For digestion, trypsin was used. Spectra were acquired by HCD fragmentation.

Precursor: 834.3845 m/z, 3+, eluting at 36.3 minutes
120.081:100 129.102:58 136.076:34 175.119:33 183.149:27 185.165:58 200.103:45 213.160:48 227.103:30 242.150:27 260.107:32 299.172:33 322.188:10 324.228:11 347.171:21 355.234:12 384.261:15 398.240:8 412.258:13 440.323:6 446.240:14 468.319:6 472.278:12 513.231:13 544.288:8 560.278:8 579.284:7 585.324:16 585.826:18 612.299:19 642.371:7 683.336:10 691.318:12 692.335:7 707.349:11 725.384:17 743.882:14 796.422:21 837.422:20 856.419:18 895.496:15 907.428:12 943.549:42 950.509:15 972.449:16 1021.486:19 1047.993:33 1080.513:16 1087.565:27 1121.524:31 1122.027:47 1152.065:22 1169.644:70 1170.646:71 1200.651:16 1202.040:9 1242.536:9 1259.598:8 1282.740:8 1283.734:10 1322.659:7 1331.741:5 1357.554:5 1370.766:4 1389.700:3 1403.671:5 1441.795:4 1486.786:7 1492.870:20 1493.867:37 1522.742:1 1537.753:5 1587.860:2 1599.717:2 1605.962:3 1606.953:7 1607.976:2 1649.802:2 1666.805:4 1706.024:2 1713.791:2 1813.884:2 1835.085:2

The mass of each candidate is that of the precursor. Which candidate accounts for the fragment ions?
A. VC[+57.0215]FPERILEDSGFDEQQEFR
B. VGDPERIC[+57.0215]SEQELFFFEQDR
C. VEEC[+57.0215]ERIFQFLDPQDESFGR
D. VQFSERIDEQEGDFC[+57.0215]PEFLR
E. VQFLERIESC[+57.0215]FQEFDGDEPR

Which one? A, VC[+57.0215]FPERILEDSGFDEQQEFR. The b and y ion matches total 12 for A, 1 for B, 1 for C, 1 for D and 5 for E.

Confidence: confident
Peak identities:
- 120.08: imm. F
- 175.12: y1
- 260.11: b2
- 322.19: y2
- 579.28: y4
- 707.35: y5
- 1047.99: y17^2+
- 1121.52: y18^2+
- 1122.03: y18^2+ iso1
- 1242.54: y10
- 1259.60: b10
- 1357.55: y11
- 1403.67: b12
- 1599.72: y13